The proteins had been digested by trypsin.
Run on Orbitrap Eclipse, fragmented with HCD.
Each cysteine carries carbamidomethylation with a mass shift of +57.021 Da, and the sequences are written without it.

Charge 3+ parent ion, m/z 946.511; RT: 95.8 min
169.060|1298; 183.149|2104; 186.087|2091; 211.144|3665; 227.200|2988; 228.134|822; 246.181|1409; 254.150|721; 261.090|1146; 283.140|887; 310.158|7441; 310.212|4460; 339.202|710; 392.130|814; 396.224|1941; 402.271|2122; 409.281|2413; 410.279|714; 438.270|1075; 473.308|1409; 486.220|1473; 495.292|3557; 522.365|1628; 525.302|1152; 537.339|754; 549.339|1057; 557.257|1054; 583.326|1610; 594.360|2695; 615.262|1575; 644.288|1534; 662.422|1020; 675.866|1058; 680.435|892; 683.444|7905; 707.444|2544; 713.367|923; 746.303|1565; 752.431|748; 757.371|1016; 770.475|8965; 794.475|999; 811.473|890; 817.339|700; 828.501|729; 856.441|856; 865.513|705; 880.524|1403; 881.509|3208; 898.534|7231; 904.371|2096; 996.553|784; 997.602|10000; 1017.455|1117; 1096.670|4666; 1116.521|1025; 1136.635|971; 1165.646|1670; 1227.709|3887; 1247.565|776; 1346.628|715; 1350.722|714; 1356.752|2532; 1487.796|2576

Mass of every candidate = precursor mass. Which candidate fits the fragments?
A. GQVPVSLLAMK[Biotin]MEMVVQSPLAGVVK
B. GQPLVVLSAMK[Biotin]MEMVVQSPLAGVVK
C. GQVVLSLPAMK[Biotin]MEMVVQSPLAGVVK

B, GQPLVVLSAMK[Biotin]MEMVVQSPLAGVVK. The number of matched b and y ions is 17 for A, 22 for B and 17 for C.

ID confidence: very likely, 90%
Peak labels: b2-17 = 169.060, internal PL-28 = 183.149, b2 = 186.087, internal PL = 211.144, internal VQ = 228.134, y2 = 246.181, internal ME = 261.090, b3 = 283.140, internal PLV = 310.212, internal QPL = 339.202, internal MEM = 392.130, b4 = 396.224, y4 = 402.271, internal PLVV = 409.281, internal QPLV = 438.270, y5 = 473.308, internal MK[Biotin] = 486.220, b5 = 495.292, internal PLVVL = 522.365, internal PLAGVV = 537.339, internal AMK[Biotin] = 557.257, b6 = 594.360, internal K[Biotin]ME = 615.262, internal SAMK[Biotin] = 644.288, b11^2 = 675.866, y7 = 683.444, b7 = 707.444, internal MK[Biotin]ME = 746.303, y8 = 770.475, b8 = 794.475, b9 = 865.513, y9-18 = 880.524, y9-17 = 881.509, y9 = 898.534, b10 = 996.553, y10 = 997.602, y11 = 1096.670, y12 = 1227.709, b11 = 1350.722, y13 = 1356.752, y14 = 1487.796